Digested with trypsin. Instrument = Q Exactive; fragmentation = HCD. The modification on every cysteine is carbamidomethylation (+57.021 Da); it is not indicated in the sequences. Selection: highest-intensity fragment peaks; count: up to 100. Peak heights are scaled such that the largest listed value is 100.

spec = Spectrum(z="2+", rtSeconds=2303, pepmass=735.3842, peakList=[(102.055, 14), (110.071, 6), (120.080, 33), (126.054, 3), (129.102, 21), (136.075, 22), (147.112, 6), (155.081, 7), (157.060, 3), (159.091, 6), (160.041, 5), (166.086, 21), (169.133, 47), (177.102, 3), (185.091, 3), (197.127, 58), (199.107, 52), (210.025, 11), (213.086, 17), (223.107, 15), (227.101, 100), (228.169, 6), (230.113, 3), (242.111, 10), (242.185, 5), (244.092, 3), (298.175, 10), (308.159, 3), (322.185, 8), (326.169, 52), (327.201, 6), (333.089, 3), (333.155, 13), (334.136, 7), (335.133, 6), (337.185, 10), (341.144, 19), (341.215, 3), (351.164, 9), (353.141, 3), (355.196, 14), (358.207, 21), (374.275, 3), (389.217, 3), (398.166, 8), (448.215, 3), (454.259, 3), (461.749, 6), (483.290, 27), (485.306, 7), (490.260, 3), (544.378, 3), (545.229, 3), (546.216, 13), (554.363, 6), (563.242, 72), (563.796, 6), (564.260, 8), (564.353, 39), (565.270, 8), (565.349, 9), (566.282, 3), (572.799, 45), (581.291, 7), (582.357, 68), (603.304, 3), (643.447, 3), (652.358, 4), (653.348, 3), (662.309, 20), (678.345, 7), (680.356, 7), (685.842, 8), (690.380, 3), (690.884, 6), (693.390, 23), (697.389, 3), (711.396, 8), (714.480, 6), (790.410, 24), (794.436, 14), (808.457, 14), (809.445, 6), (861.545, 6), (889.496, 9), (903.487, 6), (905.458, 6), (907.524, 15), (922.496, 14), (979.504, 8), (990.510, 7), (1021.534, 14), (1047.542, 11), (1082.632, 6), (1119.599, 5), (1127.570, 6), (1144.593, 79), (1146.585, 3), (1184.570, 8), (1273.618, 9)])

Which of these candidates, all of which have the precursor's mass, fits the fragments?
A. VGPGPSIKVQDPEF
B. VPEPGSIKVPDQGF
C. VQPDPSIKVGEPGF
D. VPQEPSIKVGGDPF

Best fit: B
Count of matched b and y ions: 2 for A, 19 for B, 3 for C and 4 for D.

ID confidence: 0.99
Fragment matches: 166.09 = y1 | 223.11 = y2 | 351.16 = y3 | 563.24 = y5 | 662.31 = y6 | 790.41 = y7 | 903.49 = y8 | 990.51 = y9 | 1047.54 = y10 | 1144.59 = y11 | 572.80 = y11^2 | 685.84 = y13^2 | 197.13 = b2 | 326.17 = b3 | 680.36 = b7 | 808.46 = b8 | 907.52 = b9 | 454.26 = b9^2 | 1119.60 = b11 | 333.16 = y3-18 | 334.14 = y3-17 | 545.23 = y5-18 | 546.22 = y5-17 | 1127.57 = y11-17 | 563.80 = y11-18^2 | 308.16 = b3-18 | 169.13 = a2 | 298.18 = a3 | 652.36 = a7 | 155.08 = internal PG | 185.09 = internal PD-28 | 199.11 = internal PE-28 | 213.09 = internal PD | 227.10 = internal PE | 228.17 = internal KV | 242.11 = internal PGS | 242.19 = internal IK | 244.09 = internal DQ | 341.14 = internal PDQ | 355.20 = internal PGSI | 398.17 = internal PDQG | 483.29 = internal PGSIK | 581.29 = internal PEPGSI | 582.36 = internal PGSIKV | 102.06 = imm(E) | 120.08 = imm(F)